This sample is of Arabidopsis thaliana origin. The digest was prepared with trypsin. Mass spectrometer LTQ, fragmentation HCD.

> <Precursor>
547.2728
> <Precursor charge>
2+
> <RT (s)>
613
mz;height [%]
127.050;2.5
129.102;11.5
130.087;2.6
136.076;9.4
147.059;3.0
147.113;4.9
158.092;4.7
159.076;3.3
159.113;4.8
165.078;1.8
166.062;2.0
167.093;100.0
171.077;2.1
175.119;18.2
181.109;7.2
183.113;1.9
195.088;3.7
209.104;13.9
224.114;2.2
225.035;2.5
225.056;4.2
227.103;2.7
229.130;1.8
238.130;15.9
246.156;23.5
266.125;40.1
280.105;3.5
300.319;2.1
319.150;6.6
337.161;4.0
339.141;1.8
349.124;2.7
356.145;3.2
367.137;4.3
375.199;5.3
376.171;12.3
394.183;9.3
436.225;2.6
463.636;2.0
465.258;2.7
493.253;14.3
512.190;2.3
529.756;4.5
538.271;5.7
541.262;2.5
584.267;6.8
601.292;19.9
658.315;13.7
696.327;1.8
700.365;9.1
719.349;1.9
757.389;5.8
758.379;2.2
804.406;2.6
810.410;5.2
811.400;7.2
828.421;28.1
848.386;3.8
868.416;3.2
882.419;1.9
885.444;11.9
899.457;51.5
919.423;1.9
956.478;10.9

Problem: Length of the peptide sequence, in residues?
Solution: The peptide has 9 residues.

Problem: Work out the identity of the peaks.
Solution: 167.093 -> a(1), 899.457 -> y(8), 266.125 -> b(2), 828.421 -> y(7), 246.156 -> y(2), 601.292 -> y(5), 175.119 -> y(1), 238.130 -> a(2), 493.253 -> b(4), 376.171 -> b(3)-18, 394.183 -> b(3), 700.365 -> y(6), 811.400 -> y(7)-17, 584.267 -> y(5)-17, 538.271 -> p-18^2, 375.199 -> y(3), 810.410 -> y(7)-18, 158.092 -> y(1)-17, 848.386 -> b(7), 356.145 -> internal-PEE, 465.258 -> a(4), 227.103 -> internal-PE, 919.423 -> b(8), 719.349 -> b(6), 229.130 -> y(2)-17

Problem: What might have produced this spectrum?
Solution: H[Carbamidomethyl]AQVPEEAR
Confidence: 85%
Lower-ranked matches: [Carbamidomethyl]-HAQVPEEAR [5%]
Positional isomers that this scan does not fully resolve.

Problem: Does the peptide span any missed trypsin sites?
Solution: It has none.

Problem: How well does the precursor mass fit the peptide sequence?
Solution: m/z (calc) = 547.2729; error = -0.2 ppm.

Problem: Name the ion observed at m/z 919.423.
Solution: It is b(8) at m/z 919.423: the first 8 residues (HAQVPEEA), charge 1+.